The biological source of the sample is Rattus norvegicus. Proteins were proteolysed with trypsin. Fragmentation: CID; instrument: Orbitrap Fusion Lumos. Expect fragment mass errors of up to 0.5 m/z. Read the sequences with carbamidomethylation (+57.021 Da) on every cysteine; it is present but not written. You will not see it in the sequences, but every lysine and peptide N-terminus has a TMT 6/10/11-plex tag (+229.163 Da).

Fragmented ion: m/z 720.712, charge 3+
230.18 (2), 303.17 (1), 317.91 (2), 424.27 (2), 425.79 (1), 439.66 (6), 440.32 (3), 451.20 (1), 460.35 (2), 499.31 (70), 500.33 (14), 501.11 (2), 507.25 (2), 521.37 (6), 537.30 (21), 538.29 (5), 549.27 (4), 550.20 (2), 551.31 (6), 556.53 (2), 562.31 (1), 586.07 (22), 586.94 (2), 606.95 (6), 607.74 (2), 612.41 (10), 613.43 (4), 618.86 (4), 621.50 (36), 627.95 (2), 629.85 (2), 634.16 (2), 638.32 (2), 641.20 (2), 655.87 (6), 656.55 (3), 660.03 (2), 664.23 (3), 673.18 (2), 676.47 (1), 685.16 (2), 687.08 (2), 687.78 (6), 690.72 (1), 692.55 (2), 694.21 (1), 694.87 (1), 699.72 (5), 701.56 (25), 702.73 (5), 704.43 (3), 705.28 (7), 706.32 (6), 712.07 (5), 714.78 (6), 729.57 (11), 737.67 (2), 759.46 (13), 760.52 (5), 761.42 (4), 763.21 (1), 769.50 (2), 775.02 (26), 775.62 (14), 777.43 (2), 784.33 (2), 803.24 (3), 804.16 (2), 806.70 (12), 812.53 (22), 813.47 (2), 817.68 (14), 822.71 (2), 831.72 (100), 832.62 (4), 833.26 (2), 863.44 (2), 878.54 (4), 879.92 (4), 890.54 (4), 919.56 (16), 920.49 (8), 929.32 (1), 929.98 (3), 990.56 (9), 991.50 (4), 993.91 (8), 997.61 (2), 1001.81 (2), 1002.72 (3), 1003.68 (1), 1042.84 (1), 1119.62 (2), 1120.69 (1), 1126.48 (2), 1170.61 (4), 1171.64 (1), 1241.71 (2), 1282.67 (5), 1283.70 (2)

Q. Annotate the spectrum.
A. y4 at 499.31; y5 at 612.41; y6 at 759.46; y7 at 919.56; y7 2+ at 460.35; y8 at 990.56; y9 at 1119.62; y10 at 1282.67; y13 2+ at 812.53; b2 at 424.27; b3 at 537.30; b6 at 878.54; b7 2+ at 521.37; b8 at 1170.61; b8 2+ at 586.07; b9 at 1241.71; b9 2+ at 621.50; b10 2+ at 701.56; b11 2+ at 775.02; b12 2+ at 831.72; b13 2+ at 879.92; y4 13C at 500.33; b3 13C at 538.29; y5 13C at 613.43; y6 13C at 760.52; y8 13C at 991.50; y9 13C at 1120.69; b8 13C at 1171.64; y10 13C at 1283.70

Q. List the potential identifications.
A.
1) GHLPPFYEACFIPVQR | confident, 99%

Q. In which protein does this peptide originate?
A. Cytochrome P450 2C11 (Cyp2c11, P08683), residues 477 to 492.